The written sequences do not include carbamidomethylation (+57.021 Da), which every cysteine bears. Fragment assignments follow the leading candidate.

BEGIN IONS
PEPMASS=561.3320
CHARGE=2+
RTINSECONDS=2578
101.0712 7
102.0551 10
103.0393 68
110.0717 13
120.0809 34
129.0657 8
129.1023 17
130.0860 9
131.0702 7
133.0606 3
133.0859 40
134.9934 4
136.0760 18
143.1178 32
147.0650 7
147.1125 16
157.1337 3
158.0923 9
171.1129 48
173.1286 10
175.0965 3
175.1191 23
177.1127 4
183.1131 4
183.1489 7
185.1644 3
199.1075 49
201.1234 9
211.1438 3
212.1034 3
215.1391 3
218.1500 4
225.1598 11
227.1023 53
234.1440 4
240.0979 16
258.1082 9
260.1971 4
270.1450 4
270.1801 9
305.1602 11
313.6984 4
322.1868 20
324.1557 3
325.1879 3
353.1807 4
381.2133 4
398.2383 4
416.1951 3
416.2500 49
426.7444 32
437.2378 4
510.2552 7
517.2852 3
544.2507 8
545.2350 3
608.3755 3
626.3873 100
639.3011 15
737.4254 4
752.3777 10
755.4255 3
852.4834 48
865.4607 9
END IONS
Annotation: y1 at 147.1125; y2 at 218.1500; y4 at 416.2500; y6 at 626.3873; y6++ at 313.6984; y7 at 755.4255; y8 at 852.4834; y8++ at 426.7444; b2 at 171.1129; b3 at 270.1801; y1-H2O at 129.1023; y1-NH3 at 130.0860; y2-NH3 at 201.1234; y4-H2O at 398.2383; y6-H2O at 608.3755; y7-H2O at 737.4254; a2 at 143.1178; int(PTA) at 270.1450; int(PEP) at 324.1557; int(PEPL) at 437.2378; E immonium at 102.0551
Top hit: GLVPEPLPTAK
Confidence: 99%
PTMs: none
Theoretical neutral mass: 1120.6492 Da
Matched intensity: 44%
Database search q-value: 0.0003
Protein match: Ankyrin-2 (Ank2, Q8C8R3)
Measured neutral mass: 1120.649 Da
Order taken from the database: G1-L2, P6-L7, P8-T9

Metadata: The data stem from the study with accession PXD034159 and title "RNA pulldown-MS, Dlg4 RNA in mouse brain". The specimen is from Mus musculus. Experimental condition: material: brain lysate; extract: RNA pulldown eluate (biotin elution). Proteolysis was carried out with trypsin. The data come from Q Exactive HF.